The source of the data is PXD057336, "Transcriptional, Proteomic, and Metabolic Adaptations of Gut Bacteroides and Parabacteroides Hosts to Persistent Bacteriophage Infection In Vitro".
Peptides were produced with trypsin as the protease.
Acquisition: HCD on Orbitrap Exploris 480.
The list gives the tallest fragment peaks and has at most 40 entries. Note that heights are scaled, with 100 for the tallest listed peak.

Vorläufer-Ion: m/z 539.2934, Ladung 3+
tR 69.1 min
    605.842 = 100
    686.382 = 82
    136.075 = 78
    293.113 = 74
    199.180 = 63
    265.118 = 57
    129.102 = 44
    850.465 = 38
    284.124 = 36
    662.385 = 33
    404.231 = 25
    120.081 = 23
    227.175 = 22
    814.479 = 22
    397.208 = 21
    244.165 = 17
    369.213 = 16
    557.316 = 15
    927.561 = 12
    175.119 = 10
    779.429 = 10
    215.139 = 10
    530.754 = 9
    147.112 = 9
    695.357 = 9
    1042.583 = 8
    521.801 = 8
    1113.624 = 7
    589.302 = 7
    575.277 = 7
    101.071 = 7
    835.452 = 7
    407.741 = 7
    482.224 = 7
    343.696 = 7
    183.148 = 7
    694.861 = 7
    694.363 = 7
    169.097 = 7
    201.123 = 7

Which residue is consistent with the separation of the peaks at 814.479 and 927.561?
For a gap of 113.082, the match is leucine or isoleucine (L/I), with residue mass 113.084.

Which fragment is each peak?
136.075 Imm-Y, 169.097 internal PA, 175.119 y1, 215.139 internal LT, 265.118 a2, 284.124 internal PAD, 293.113 b2, 343.696 y6 2+, 397.208 internal LPAD, 404.231 y11 3+, 407.741 y7 2+, 521.801 y9 2+, 557.316 y10 2+, 605.842 y11 2+, 662.385 y12 2+, 686.382 y6, 814.479 y7, 927.561 y8, 1042.583 y9, 1113.624 y10

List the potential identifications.
YELPADIKPEALTR (confident, 99%)